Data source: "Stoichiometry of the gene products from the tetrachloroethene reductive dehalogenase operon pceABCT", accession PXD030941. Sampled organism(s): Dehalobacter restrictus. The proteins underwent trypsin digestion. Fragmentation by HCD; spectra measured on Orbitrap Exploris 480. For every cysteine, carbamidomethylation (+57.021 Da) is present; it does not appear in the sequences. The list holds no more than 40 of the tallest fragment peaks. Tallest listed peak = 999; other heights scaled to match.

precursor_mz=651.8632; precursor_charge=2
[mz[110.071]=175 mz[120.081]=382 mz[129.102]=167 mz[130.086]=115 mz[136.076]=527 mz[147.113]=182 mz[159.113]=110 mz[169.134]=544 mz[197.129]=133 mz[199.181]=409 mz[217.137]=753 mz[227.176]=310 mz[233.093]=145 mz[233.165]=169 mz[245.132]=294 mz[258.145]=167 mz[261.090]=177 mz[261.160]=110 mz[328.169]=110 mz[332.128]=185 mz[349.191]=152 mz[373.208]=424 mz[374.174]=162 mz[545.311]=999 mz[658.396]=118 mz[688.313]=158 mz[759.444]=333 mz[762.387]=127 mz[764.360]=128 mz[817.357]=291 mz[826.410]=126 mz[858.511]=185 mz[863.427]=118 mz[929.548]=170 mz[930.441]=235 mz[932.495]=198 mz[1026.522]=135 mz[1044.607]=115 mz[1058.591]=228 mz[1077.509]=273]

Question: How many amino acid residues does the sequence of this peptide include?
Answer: Residue count: 12.

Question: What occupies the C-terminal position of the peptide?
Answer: Lysine, K.

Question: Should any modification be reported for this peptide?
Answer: No reportable modification.

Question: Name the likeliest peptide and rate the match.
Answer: IMEAVTIPVMAK
Reliability: 0.99

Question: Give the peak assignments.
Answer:
129.102,y1-18
130.086,y1-17
147.113,y1
217.137,a2
245.132,b2
328.169,int PVM
332.128,int MEA
349.191,y3
374.174,b3
545.311,y5
658.396,y6
759.444,y7
858.511,y8
929.548,y9
1058.591,y10